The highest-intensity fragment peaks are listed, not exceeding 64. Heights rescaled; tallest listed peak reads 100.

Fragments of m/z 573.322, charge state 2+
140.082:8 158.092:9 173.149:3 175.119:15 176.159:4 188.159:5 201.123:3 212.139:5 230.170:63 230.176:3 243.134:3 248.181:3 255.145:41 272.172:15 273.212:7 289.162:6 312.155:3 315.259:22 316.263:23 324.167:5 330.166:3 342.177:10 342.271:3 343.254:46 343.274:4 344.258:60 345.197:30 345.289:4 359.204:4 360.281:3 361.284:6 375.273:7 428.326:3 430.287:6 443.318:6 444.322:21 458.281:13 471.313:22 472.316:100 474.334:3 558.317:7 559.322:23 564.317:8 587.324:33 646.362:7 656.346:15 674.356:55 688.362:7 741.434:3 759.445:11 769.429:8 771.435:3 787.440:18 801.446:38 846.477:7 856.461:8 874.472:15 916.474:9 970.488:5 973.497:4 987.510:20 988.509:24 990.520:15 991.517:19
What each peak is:
175.119 y1
272.172 y2
359.204 y3
559.322 y5
688.362 y6
801.446 y7
345.197 b1
458.281 b2
587.324 b3
674.356 b4
787.440 b5
874.472 b6
158.092 y1-NH3
255.145 y2-NH3
342.177 y3-NH3
656.346 b4-H2O
769.429 b5-H2O
856.461 b6-H2O
430.287 a2
646.362 a4
759.445 a5
846.477 a6
564.317 precursor-H2O(2+)
312.155 int LES-H2O
330.166 int LES
230.170 intact tag
Call: (+229.16)-DLESLSPR, probability 99%
Chemical formula: C46[13C]4H85N12[15N]O17 | Calculated monoisotopic mass: 1144.6291 Da | Share of listed intensity explained: 48% | Bond coverage: 7 of 7 | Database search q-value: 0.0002 | Protein match: Protein FAM131B (Fam131b, Q568Z1) | Residues: 292-299 | Taxon: Rattus norvegicus | Neutral mass: 1144.629 Da

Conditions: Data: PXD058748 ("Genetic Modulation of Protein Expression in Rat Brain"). Sample organism: Rattus norvegicus. Sample details: material: whole brain. Enzyme used for proteolysis: trypsin. Acquisition: HCD on Orbitrap Fusion.